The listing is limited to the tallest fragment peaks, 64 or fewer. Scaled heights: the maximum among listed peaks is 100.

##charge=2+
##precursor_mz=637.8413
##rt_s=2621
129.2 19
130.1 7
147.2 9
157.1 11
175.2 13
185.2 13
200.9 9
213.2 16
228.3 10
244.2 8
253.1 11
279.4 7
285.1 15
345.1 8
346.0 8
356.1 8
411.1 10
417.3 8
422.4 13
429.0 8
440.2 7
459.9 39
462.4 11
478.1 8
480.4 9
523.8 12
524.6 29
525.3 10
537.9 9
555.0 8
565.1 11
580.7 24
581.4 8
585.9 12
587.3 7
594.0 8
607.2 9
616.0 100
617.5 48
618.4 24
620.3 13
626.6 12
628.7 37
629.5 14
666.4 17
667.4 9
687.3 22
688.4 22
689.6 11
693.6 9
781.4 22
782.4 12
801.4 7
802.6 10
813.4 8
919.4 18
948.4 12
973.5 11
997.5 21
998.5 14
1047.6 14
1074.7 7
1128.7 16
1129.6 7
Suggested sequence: AEEVLRDALMK
Reliability: fairly confident, 85%
Modified residues: none
Error: -1.5 ppm
Cleavages seen: 5 of 10
Observed mass: 1273.668 Da
Residues whose order the peaks leave open: A1-E2, E3-V4, L5-D7, A8-L9
Assigned peaks: 129.2 (y1-H2O); 147.2 (y1); 200.9 (b2); 411.1 (b4-H2O); 429.0 (b4); 462.4 (y4); 537.9 (y9++); 628.7 (precursor-H2O++); 813.4 (b7); 997.5 (b9); 998.5 (b9 isotope); 1074.7 (y9); 1128.7 (b10); 1129.6 (b10 isotope)

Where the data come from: Biological source: Methylorubrum extorquens PA1. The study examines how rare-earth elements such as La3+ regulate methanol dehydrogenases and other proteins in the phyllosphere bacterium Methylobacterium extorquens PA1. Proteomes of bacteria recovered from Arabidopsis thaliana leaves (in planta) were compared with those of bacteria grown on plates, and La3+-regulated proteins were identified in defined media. The proteins underwent trypsin digestion. Instrument = Orbitrap Fusion; fragmentation = HCD. Fragments were measured at unit resolution, so match them within 0.5 m/z.